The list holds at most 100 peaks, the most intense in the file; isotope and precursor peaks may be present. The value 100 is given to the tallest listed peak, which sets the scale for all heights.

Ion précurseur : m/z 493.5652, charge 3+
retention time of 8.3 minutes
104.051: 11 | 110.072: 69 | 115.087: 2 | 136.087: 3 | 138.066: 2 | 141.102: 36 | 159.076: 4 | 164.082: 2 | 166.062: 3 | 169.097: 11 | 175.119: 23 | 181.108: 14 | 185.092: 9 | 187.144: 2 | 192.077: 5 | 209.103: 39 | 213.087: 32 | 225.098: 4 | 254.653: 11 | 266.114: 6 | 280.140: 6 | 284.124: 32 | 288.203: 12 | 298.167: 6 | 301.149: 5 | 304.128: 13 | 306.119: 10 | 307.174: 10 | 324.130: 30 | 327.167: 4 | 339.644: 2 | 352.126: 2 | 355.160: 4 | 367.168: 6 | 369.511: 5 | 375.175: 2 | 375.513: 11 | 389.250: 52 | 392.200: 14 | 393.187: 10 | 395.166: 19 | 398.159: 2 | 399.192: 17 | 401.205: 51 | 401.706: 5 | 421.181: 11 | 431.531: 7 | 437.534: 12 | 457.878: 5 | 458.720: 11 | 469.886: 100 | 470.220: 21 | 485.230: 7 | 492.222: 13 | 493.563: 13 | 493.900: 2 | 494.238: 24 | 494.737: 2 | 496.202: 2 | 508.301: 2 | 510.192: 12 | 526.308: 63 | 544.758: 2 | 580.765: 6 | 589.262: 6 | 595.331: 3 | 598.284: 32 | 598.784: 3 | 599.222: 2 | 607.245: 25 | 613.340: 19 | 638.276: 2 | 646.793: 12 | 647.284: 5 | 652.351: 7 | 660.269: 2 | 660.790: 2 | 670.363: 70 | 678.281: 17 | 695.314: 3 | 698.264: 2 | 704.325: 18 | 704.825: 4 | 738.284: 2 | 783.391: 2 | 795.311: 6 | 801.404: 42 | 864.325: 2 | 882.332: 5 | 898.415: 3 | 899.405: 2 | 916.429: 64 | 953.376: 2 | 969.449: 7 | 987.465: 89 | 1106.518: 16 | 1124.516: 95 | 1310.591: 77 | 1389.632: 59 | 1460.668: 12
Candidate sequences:
  APDAHADMGSHTIR: 0.99
Error: +0.4 ppm; Intensity explained: 89%; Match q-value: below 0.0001; Protein match: Alpha-mannosidase (SMACR_00353, A0A8S8ZHH8); Observed mass: 1477.674 Da
Marked peaks:
| m/z | ion |
|---|---|
| 175.119 | y1 |
| 288.203 | y2 |
| 389.250 | y3 |
| 526.308 | y4 |
| 613.340 | y5 |
| 307.174 | y5++ |
| 670.363 | y6 |
| 801.404 | y7 |
| 401.205 | y7++ |
| 916.429 | y8 |
| 458.720 | y8++ |
| 987.465 | y9 |
| 1124.516 | y10 |
| 598.284 | y11++ |
| 399.192 | y11+++ |
| 1310.591 | y12 |
| 437.534 | y12+++ |
| 704.325 | y13++ |
| 469.886 | y13+++ |
| 169.097 | b2 |
| 284.124 | b3 |
| 355.160 | b4 |
| 678.281 | b7 |
| 339.644 | b7++ |
| 953.376 | b10 |
| 508.301 | y4-H2O |
| 254.653 | y4-H2O++ |
| 595.331 | y5-H2O |
| 298.167 | y5-H2O++ |
| 652.351 | y6-H2O |
| 783.391 | y7-H2O |
| 392.200 | y7-H2O++ |
| 898.415 | y8-H2O |
| 899.405 | y8-NH3 |
| 969.449 | y9-H2O |
| 485.230 | y9-H2O++ |
| 1106.518 | y10-H2O |
| 646.793 | y12-H2O++ |
| 647.284 | y12-NH3++ |
| 1389.632 | y13-H2O |
| 695.314 | y13-H2O++ |
| 266.114 | b3-H2O |
| 660.269 | b7-H2O |
| 141.102 | a2 |
| 327.167 | a4 |
| 493.563 | parent+++ |
| 181.108 | int. AH-CO |
| 185.092 | int. PD-CO |
| 209.103 | int. AH |
| 213.087 | int. PD |
| 225.098 | int. SH |
| 280.140 | int. AHA |
| 324.130 | int. DAH |
| 395.166 | int. DAHA |
| 421.181 | int. PDAH |
| 492.222 | int. PDAHA |
| 607.245 | int. PDAHAD |
| 104.051 | imm(M) |
| 110.072 | imm(H) |
| 401.706 | y7++ isotope |
| 470.220 | y13+++ isotope |
| 493.900 | parent+++ isotope |
| 598.784 | y11++ isotope |
| 704.825 | y13++ isotope |

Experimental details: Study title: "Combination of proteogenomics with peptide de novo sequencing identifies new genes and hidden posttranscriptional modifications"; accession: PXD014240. Sampled organism(s): Sordaria macrospora. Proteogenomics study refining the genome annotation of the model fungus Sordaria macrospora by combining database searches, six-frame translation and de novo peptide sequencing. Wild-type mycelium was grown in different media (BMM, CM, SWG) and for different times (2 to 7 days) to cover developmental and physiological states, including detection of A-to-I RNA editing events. Experimental condition: strain: R19027 (wild type); genotype: wild type; genome: PRJNA391581; material: mycelium; time: 7 days; medium: BMM liquid medium; method: trypsin digestion, pH 8. The digest was prepared with trypsin.